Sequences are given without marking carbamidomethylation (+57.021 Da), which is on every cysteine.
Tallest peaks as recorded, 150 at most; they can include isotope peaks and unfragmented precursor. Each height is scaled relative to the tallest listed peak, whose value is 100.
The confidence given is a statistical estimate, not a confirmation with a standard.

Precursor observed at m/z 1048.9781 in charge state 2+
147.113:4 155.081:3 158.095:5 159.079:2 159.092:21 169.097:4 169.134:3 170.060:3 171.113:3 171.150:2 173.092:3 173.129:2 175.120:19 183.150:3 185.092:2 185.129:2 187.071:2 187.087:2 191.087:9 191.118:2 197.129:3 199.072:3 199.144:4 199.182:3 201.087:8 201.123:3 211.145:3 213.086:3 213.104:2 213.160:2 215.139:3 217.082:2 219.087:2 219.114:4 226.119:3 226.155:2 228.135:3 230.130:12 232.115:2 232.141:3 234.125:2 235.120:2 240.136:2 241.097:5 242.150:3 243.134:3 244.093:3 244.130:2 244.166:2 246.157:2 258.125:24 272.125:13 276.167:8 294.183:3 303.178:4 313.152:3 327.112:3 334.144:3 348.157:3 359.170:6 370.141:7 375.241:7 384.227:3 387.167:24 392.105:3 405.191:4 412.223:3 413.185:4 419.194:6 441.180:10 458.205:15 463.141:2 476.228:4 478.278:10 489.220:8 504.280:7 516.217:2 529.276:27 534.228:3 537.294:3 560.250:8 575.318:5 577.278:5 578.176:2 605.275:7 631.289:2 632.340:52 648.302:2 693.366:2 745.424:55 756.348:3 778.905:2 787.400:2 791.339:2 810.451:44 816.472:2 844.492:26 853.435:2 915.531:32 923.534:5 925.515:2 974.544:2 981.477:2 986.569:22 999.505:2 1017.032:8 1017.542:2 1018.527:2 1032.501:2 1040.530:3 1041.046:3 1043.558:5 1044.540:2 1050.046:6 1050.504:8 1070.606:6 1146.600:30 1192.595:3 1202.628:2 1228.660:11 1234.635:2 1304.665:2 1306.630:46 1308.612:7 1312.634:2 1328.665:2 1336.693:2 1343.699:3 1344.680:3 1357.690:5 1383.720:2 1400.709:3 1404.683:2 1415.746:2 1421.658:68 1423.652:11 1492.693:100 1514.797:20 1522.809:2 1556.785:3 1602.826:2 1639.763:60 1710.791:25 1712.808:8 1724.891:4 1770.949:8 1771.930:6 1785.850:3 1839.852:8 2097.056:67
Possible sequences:
* WAEAFADCCAAVLGAEVTR (confident)
PTMs: only the fixed ones; Formula: C90H137N25O29S2; Theoretical neutral mass: 2095.9455 Da; Share of listed intensity explained: 59%; Bond coverage: 17 of 18; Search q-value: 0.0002; Protein match: Trehalose-phosphate synthase (otsA, A0ABY3Z2D3); Protein's organism: Streptomyces rimosus; Observed mass: 2095.942 Da
Assignments: 1492.693 -> y14, 1421.658 -> y13, 1639.763 -> y15, 745.424 -> y7, 632.340 -> y6, 1306.630 -> y12, 915.531 -> y9, 1146.600 -> y11, 844.492 -> y8, 1710.791 -> y16, 387.167 -> b3, 258.125 -> b2, 986.569 -> y10, 159.092 -> Imm-W, 175.120 -> y1, 458.205 -> b4, 272.125 -> AEA internal, 230.130 -> a2, 1839.852 -> y17, 201.087 -> AE internal, 276.167 -> y2, 605.275 -> b5, 504.280 -> y4, 375.241 -> y3, 419.194 -> AEAF internal, 359.170 -> a3, 575.318 -> y5, 158.095 -> y1-NH3, 577.278 -> a5, 219.114 -> AF internal, 334.144 -> FAD internal, 201.123 -> VT internal, 173.092 -> AE-CO internal, 392.105 -> CCA internal, 348.157 -> EAF internal, 171.113 -> AV internal, 242.150 -> AAV internal, 159.079 -> AD-CO internal, 791.339 -> b7, 187.071 -> AD internal, 173.129 -> VT-CO internal, 213.160 -> VL internal, 191.118 -> AF-CO internal

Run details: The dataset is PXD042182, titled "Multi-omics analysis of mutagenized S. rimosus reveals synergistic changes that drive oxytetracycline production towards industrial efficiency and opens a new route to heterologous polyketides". Organism(s): Streptomyces rimosus subsp. rimosus. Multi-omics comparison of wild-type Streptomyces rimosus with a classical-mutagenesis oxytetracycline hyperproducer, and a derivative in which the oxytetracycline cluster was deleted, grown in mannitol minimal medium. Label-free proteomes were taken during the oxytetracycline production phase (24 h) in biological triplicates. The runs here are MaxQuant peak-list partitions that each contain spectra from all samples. Digestion protease: trypsin. The instrument was Q Exactive HF. Multiply charged fragments may be listed at their singly charged m/z, since the data were charge-deconvoluted.